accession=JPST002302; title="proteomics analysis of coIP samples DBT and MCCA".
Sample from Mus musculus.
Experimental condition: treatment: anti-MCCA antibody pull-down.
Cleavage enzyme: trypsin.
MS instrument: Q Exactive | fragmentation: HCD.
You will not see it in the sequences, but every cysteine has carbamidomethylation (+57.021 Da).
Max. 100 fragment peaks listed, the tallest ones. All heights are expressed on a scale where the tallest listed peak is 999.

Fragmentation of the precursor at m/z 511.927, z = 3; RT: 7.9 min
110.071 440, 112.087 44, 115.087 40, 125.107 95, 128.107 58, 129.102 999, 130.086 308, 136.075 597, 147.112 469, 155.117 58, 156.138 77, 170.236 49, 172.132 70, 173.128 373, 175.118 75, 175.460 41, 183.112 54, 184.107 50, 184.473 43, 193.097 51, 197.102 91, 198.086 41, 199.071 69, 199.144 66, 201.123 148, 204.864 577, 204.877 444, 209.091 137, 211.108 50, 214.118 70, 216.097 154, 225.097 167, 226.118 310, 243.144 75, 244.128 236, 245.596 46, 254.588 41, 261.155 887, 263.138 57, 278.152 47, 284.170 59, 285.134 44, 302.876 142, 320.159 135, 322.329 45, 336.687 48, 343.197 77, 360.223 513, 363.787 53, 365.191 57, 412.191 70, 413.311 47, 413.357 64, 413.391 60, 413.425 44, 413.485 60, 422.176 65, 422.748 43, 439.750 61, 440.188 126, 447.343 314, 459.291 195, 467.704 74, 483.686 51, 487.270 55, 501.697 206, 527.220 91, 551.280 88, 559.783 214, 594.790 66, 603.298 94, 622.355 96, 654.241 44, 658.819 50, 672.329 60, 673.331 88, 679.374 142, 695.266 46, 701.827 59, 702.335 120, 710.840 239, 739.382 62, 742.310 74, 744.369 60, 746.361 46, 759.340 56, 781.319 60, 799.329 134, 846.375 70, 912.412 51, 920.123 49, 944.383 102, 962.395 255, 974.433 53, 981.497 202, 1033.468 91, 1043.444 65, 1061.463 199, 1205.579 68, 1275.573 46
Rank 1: LSQSHSNTGYVVNK, probability 0.99
Modifications: none
Elemental formula: C65H104N20O23
Calculated mass: 1532.7583 Da
Matched intensity: 56%
Bonds covered: 11 of 13
From protein: Caveolae-associated protein 4 (Cavin4, A2AMM0)
Residues: 75-88
Protein's organism: Mus musculus
Observed mass: 1532.759 Da
Order not fixed by the main ion series: S6-T8
Fragment annotation: 129.102: y1-H2O | 261.155: y2 | 136.075: imm(Y) | 360.223: y3 | 147.112: y1 | 110.071: imm(H) | 173.128: a2 | 130.086: y1-NH3 | 710.840: y13²⁺ | 244.128: y2-NH3 | 559.783: y10²⁺ | 981.497: y9 | 459.291: y4 | 225.097: internal SH | 216.097: internal SQ | 201.123: b2 | 679.374: y6 | 320.159: internal GYV | 440.188: internal SQSH | 702.335: y13-NH3²⁺ | 622.355: y5 | 603.298: y11²⁺ | 197.102: internal SH-CO | 343.197: y3-NH3 | 243.144: y2-H2O | 214.118: internal VN | 1205.579: y11 | 199.144: internal VV | 594.790: y11-NH3²⁺ | 263.138: internal YV | 183.112: b2-H2O | 912.412: b9 | 658.819: y12-NH3²⁺ | 198.086: internal SQ-H2O